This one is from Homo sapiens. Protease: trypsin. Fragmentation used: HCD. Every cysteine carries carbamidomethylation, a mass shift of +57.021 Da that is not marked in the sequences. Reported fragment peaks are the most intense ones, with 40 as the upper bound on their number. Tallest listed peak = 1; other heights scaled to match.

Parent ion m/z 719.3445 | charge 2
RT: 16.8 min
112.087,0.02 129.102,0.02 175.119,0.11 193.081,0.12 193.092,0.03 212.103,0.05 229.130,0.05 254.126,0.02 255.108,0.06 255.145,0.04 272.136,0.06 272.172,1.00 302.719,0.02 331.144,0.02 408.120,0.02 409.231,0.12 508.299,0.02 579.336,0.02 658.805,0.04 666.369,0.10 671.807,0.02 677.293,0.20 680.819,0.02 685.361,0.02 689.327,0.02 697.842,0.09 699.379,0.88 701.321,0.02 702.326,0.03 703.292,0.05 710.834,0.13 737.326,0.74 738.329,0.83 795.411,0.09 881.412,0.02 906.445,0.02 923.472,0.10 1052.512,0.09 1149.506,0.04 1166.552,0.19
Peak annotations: y1 at 175.119, y2 at 272.172, y3 at 409.231, y4 at 508.299, y5 at 579.336, y6 at 666.369, y7 at 795.411, y8 at 923.472, y9 at 1052.512, y10 at 1166.552, b2 at 272.136, y2-NH3 at 255.145, y8-NH3 at 906.445, b2-H2O at 254.126, b2-NH3 at 255.108, p-NH3++ at 710.834, R-NH3 immonium at 112.087
Proposed sequence: N[+0.9840]RNEQESAVHPR [almost certain, 98%]
Formula: C57H92N22O22 | Theoretical neutral mass: 1436.6757 Da | Precursor error: -0.8 ppm | Explained intensity: 40% | Protein: Drebrin-like protein (DBNL, Q9UJU6) | Precursor neutral mass: 1436.674 Da | Order not shown by the fragments: N1-R2